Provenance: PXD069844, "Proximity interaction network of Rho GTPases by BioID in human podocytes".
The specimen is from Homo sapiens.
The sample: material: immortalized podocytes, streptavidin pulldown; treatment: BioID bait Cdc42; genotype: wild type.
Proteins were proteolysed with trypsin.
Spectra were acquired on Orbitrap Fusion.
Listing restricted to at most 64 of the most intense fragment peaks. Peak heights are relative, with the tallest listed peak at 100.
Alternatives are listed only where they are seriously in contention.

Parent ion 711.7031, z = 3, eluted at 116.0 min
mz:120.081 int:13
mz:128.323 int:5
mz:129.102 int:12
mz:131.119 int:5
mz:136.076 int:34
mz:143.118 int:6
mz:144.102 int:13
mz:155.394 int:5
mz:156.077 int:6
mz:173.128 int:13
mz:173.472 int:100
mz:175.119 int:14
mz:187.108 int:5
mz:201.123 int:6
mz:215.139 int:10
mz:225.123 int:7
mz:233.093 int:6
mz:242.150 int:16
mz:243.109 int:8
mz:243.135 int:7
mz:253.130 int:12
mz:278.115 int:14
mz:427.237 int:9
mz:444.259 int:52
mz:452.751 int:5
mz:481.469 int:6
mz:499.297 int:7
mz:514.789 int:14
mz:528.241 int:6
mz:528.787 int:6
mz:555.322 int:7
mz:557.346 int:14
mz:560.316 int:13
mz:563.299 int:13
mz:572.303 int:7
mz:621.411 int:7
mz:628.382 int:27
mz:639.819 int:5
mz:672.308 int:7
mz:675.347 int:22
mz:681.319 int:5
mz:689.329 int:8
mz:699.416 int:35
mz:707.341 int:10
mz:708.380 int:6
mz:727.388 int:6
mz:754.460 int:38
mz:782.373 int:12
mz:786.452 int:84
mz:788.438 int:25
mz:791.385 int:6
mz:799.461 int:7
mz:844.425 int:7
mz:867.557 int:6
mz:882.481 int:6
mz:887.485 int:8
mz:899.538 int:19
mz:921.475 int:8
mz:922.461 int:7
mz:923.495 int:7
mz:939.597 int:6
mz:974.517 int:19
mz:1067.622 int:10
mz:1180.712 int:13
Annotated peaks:
136.076	imm(Y)
175.119	y1
242.150	int AGI
278.115	b2
427.237	y4-NH3
444.259	y4
557.346	y5
628.382	y6
689.329	b7-H2O
699.416	y7
707.341	b7
786.452	y8
899.538	y9
Match: YNSTAGIGDLNQLSAAIPATR (confidence 90%)
Modified residues: none
Elemental formula: C91H149N27O32
Theoretical neutral mass: 2132.0862 Da
Precursor error: +0.6 ppm
Bonds covered: 9 of 20
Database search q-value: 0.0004
Source protein: Copine-8 (CPNE8, Q86YQ8)
Position in protein: 5-25
Protein's organism: Homo sapiens
Neutral mass: 2132.087 Da